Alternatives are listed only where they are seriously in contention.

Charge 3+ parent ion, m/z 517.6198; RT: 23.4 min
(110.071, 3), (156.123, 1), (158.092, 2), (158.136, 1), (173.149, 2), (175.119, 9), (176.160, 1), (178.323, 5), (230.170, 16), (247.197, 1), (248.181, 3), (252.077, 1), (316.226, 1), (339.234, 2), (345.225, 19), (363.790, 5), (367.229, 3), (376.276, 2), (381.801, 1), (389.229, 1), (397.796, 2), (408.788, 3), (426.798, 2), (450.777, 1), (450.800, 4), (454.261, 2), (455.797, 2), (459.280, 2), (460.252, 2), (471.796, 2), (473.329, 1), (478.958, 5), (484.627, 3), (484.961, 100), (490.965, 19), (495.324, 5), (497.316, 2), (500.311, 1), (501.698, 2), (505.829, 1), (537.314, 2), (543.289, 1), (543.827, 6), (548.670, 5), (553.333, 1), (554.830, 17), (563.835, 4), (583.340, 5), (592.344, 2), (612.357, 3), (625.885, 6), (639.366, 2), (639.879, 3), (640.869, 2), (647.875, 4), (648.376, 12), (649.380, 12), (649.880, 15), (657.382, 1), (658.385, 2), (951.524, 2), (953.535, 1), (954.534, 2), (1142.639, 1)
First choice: [TMT6plex]-HSVK[TMT6plex]T[Phospho]DGLR
Conf.: firm, 99%
Modifications: a TMT 6/10/11-plex tag on the N-terminus, a TMT 6/10/11-plex tag on K4 and phosphorylation on T5; Elemental formula: C58[13C]8H114N17[15N]2O21P; Mass error: -0.5 ppm; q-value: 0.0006; Protein match: Titin (Ttn, A2ASS6); Location: 13496-13504; Protein's organism: Mus musculus; Neutral mass: 1549.838 Da
Ions assigned: 175.12 is y1 +R, 345.23 is y3 +GL, 460.25 is y4 +D, 367.23 is b1 +[TMT6plex]-H, 454.26 is b2 +S, 553.33 is b3 +V, 455.80 is b4(2+) +K[TMT6plex], 158.09 is y1-NH3, 543.29 is y5-H3PO4, 450.78 is y6-H3PO4(2+), 500.31 is y7-H3PO4(2+), 543.83 is y8-H3PO4(2+), 497.32 is b5-H3PO4(2+), 554.83 is b6-H3PO4(2+), 583.34 is b7-H3PO4(2+), 639.88 is b8-H3PO4(2+), 339.23 is a1, 484.96 is parent-H3PO4(3+), 110.07 is Imm-H, 230.17 is intact tag

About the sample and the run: The sample derives from Mus musculus. Conditions of this sample: strain: C57BL/6J; material: quadriceps muscle; extract: TiO2 phosphopeptide enrichment (acetyl-lysine flow-through); sex: male; mixed groups: young, aged, aged + Corylin, pooled reference. The peptides result from digestion with trypsin. What were the spectra measured on? Orbitrap Fusion Lumos.